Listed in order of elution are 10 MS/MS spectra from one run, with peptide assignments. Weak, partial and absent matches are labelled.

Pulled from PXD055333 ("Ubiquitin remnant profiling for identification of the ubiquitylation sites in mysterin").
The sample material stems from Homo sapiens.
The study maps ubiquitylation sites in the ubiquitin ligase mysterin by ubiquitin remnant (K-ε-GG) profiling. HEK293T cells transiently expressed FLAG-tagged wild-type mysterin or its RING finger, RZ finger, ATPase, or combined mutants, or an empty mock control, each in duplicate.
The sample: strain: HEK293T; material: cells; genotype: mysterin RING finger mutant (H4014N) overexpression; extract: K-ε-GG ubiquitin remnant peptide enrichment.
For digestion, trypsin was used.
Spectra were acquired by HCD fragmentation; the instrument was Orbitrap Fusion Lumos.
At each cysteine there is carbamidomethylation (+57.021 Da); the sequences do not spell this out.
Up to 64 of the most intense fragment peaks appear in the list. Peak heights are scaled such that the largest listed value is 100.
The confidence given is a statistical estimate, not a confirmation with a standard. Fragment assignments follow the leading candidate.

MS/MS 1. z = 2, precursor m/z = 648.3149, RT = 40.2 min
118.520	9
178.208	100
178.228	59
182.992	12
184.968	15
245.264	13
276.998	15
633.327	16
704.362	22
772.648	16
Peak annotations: 633.327 = y4, 704.362 = y5
Candidate peptides:
#1 ADYEIASK(gg)ER (prob. 60%)
#2 something unlisted (prob. 40%)

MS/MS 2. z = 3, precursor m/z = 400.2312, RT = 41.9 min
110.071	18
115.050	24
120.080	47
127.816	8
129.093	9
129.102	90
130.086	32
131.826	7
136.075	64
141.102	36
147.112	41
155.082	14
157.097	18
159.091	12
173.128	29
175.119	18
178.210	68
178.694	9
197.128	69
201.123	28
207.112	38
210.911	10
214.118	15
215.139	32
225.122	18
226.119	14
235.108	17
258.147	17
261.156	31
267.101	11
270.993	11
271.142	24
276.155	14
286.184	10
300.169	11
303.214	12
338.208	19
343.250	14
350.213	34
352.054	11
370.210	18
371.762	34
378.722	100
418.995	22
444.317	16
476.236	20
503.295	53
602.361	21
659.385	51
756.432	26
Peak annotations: 129.102 = y1-H2O, 130.086 = y1-NH3, 147.112 = y1, 215.139 = a2, 225.122 = b2-H2O, 261.156 = y2, 338.208 = b3-H2O, 370.210 = y6-NH3++, 378.722 = y6++, 503.295 = y3, 602.361 = y4, 659.385 = y5, 756.432 = y6
Candidate peptides:
#1 ELLSPGVK(gg)NK (prob. 99%)

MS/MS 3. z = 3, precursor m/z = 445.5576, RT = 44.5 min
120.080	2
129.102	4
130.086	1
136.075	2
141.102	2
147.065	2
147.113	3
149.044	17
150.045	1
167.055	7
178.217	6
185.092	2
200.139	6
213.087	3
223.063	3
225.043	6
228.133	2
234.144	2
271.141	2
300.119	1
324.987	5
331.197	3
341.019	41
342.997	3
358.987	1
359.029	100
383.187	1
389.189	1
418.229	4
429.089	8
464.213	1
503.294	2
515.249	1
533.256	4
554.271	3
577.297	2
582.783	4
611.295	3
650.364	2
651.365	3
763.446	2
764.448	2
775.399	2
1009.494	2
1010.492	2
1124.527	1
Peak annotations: 120.080 = immonium F, 129.102 = y1-H2O, 130.086 = y1-NH3, 147.113 = y1, 234.144 = y2, 331.197 = y3, 418.229 = y4, 515.249 = y5-H2O, 533.256 = y5, 611.295 = y10++, 775.399 = y6, 1009.494 = y8, 1010.492 = y8 isotope, 1124.527 = y9
Candidate peptides:
#1 LPDSFK(gg)DSPSK (prob. 90%)

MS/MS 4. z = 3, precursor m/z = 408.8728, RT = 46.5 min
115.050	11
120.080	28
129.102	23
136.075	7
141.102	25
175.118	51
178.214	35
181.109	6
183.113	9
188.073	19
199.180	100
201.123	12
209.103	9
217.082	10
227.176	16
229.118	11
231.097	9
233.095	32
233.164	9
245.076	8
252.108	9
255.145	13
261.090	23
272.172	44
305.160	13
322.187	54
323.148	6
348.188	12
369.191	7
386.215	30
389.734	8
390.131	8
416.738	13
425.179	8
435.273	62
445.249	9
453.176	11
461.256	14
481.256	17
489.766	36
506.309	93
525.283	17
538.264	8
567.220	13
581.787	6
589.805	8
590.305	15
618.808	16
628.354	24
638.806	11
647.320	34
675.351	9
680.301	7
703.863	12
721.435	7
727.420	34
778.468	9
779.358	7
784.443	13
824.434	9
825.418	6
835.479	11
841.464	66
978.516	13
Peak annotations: 120.080 = immonium F, 175.118 = y1, 233.095 = a2, 261.090 = b2, 305.160 = y2-NH3, 322.187 = y2, 390.131 = b3, 435.273 = y3, 506.309 = y4, 835.479 = y6
Candidate peptides:
#1 MEESK(gg)ALFR (prob. 99%)

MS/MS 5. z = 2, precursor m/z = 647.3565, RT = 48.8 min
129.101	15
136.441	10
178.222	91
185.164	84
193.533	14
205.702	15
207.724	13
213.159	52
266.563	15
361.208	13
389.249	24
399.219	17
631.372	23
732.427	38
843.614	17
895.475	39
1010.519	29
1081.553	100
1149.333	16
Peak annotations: 129.101 = y1-H2O, 185.164 = a2, 213.159 = b2, 389.249 = y2, 399.219 = b4, 631.372 = y4, 732.427 = y5, 895.475 = y6, 1010.519 = y7, 1081.553 = y8
Candidate peptides:
#1 LVADYTLEK(gg)K (prob. 95%)

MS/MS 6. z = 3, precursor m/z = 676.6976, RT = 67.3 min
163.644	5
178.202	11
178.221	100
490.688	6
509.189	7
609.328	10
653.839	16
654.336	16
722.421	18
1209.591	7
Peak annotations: 609.328 = b6, 653.839 = y10++, 654.336 = y10++ isotope, 722.421 = b7, 1209.591 = y9
Candidate peptides:
#1 IHSITGLPPAMQK(gg)VMYK (prob. 50%)
#2 IHSITGLPPAMQKVMYK(gg) (prob. 10%)
#3 something unlisted (prob. 40%)
Same sequence; the site is what is uncertain.

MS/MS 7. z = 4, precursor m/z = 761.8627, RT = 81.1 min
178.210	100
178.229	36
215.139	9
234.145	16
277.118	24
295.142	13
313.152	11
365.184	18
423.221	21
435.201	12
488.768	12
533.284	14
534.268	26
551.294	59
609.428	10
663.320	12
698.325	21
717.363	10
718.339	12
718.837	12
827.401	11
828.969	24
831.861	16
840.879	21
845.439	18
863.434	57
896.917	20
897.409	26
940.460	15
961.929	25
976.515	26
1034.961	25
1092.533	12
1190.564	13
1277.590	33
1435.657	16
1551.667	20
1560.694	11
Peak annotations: 234.145 = y2, 277.118 = internal FE, 295.142 = internal PSQ-H2O, 313.152 = internal PSQ, 365.184 = y3, 423.221 = b8-H2O++, 435.201 = b4-NH3, 488.768 = b9++, 533.284 = b5-H2O, 534.268 = b5-NH3, 551.294 = b5, 698.325 = y6, 717.363 = b7-H2O, 718.339 = y12++, 718.837 = y12++ isotope, 831.861 = y14-NH3++, 845.439 = b8-H2O, 863.434 = b8, 896.917 = y15++, 940.460 = y7, 976.515 = b9, 1034.961 = y17++, 1190.564 = y9, 1277.590 = y10, 1435.657 = y12
Candidate peptides:
#1 QHSVVPSQIFELEDGTSSYK(gg)DFAMSK (prob. 90%)

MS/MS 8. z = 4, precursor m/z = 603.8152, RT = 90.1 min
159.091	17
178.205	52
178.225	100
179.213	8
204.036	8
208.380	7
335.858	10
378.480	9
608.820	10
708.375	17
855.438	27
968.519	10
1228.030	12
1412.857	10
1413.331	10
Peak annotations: 159.091 = immonium W, 708.375 = y5, 855.438 = y6, 968.519 = y7
Candidate peptides:
#1 ITELRPFNSWEALFTK(gg)MSK (prob. 55%)
#2 something unlisted (prob. 45%)

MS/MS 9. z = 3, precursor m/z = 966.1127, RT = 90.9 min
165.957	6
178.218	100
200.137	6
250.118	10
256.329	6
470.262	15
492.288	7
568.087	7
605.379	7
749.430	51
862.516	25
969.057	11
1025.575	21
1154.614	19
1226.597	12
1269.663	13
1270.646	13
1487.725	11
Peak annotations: 250.118 = a2, 492.288 = y4, 605.379 = y5, 749.430 = y7, 862.516 = y8, 1025.575 = y9, 1154.614 = y10, 1269.663 = y11, 1487.725 = y13
Candidate peptides:
#1 NYCSQK(gg)SLNEASMDEYLGSLGLFR (prob. 90%)

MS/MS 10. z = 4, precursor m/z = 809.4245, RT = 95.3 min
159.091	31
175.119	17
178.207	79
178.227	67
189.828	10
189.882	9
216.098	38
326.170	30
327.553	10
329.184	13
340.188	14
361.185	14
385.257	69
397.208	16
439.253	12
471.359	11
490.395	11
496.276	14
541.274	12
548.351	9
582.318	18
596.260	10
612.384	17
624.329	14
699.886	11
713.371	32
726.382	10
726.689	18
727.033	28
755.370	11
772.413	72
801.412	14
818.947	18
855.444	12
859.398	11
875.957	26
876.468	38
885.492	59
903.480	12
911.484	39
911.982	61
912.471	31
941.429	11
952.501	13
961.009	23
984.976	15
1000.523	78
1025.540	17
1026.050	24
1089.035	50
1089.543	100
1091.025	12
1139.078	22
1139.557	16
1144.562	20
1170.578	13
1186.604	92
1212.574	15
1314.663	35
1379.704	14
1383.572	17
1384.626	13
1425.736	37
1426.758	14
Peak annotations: 159.091 = immonium W, 175.119 = y1, 216.098 = b2, 326.170 = internal PID, 329.184 = b3, 385.257 = y3, 397.208 = internal PIDA, 439.253 = internal LPID, 496.276 = internal PIDAV, 541.274 = internal PSWGL, 612.384 = y5, 713.371 = b12++, 772.413 = y6, 875.957 = b15++, 885.492 = b7, 911.484 = b16++, 911.982 = b16++ isotope, 952.501 = b17-NH3++, 961.009 = b17++, 1000.523 = y8, 1186.604 = y9, 1314.663 = y10, 1425.736 = b12
Candidate peptides:
#1 SQIK(gg)EGKPSWGLPIDAVQWDICNLPLR (prob. 75%)
#2 SQIKEGK(gg)PSWGLPIDAVQWDICNLPLR (prob. 25%)
Same sequence; the site is what is uncertain.